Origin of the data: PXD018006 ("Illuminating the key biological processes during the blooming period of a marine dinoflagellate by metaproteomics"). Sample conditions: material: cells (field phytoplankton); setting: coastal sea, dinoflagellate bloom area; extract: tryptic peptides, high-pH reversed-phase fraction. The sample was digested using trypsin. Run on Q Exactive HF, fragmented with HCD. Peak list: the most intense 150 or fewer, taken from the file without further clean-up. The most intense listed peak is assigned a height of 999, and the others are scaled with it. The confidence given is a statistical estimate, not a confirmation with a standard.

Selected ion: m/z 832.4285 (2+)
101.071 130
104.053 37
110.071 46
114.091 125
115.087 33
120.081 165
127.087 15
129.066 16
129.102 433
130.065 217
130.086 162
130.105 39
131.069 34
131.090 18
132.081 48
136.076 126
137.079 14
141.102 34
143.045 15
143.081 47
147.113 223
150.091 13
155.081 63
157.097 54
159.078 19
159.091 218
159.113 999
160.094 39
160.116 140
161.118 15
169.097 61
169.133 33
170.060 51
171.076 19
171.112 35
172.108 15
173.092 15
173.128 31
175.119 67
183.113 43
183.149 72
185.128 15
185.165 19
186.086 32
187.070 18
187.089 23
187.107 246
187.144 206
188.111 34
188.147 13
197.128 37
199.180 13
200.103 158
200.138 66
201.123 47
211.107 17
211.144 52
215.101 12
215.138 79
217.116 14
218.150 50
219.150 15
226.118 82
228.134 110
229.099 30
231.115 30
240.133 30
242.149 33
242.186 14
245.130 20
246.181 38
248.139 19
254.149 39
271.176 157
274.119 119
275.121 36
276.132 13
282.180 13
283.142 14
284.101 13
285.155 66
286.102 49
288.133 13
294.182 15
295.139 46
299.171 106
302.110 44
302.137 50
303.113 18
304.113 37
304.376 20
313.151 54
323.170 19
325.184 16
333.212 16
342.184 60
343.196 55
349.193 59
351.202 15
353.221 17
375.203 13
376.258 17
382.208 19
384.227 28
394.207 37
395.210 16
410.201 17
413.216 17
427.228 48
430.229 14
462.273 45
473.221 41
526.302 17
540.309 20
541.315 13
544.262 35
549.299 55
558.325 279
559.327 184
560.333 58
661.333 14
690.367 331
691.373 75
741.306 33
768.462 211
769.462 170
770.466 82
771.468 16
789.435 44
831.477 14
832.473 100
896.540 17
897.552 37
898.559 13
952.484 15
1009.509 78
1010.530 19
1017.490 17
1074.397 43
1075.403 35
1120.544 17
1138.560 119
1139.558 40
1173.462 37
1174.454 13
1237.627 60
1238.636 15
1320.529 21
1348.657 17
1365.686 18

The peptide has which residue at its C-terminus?
Lysine, written K.

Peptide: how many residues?
Residue count: 16.

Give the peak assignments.
147.113 y1, 218.150 y2, 349.193 y3, 462.273 y4, 690.367 y6, 789.435 y7, 1138.560 y10, 1237.627 y11, 1365.686 y12, 143.081 b2, 200.103 b3, 299.171 b4, 427.228 b5, 526.302 b6, 129.102 y1-H2O, 130.086 y1-NH3, 200.138 y2-H2O, 201.123 y2-NH3, 1120.544 y10-H2O, 1348.657 y12-NH3, 410.201 b5-NH3, 115.087 a2, 172.108 a3, 271.176 a4, 228.134 int(AGV), 285.155 int(GVQ), 342.184 int(PML), 473.221 int(PMLM), 544.262 int(PMLMA), 101.071 Q immonium, 104.053 M immonium, 136.076 Y immonium, 130.105 y1-H2O iso1, 131.090 y1-NH3 iso1, 137.079 Y immonium iso1, 691.373 y6 iso1, 1139.558 y10 iso1, 1238.636 y11 iso1

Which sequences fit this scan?
AAGVQVEGYVPMLMAK 0.99

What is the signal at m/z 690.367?
m/z 690.367 corresponds to y6, i.e. the last 6 residues (PMLMAK), charge 1+.

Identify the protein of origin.
Uncharacterized protein (PCOR1329_LOCUS16641, A0ABN9R0V3, Prorocentrum cordatum), residues 71 to 86; it is shared, with other genes numbering 1.

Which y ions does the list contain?
y1, y2, y3, y4, y6, y7, y10, y11 and y12.